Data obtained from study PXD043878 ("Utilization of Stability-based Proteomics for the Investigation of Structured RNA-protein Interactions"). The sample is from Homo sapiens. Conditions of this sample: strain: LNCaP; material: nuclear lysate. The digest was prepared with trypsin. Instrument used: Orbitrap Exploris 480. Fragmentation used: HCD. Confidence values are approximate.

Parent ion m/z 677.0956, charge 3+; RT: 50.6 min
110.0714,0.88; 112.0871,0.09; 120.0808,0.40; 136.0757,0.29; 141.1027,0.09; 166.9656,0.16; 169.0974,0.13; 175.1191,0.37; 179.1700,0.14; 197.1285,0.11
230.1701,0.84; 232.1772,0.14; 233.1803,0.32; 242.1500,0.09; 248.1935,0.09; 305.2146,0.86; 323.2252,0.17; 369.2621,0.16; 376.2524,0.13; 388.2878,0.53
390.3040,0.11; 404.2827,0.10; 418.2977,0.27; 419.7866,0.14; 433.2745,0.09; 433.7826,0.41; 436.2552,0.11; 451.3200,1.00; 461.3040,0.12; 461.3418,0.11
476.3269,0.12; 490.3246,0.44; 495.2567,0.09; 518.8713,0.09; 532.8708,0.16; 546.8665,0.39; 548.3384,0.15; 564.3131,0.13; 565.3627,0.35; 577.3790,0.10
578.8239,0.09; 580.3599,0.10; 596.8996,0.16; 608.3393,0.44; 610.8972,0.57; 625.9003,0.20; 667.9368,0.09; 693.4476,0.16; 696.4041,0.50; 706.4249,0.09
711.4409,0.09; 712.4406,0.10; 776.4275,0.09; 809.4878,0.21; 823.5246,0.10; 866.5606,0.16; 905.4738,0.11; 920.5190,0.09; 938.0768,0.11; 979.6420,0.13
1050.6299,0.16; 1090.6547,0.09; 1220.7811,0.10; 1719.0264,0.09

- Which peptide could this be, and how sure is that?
  (tmtpro)-K(tmtpro)EILQIMNK(tmtpro)
Chance of being right: 0.99

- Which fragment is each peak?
  451.32 is y1, 305.21 is whole tag, 610.90 is b5++, 696.40 is y3, 490.32 is b3++, 433.78 is b2++, 546.87 is b4++, 565.36 is y2, 809.49 is y4, 369.26 is b1++, 1050.63 is y6, 866.56 is b2, 548.34 is y2-NH3, 979.64 is b3, 1220.78 is b5, 920.52 is y5-NH3

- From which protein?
  Polyribonucleotide nucleotidyltransferase 1, mitochondrial (PNPT1, Q8TCS8), residues 583 to 591.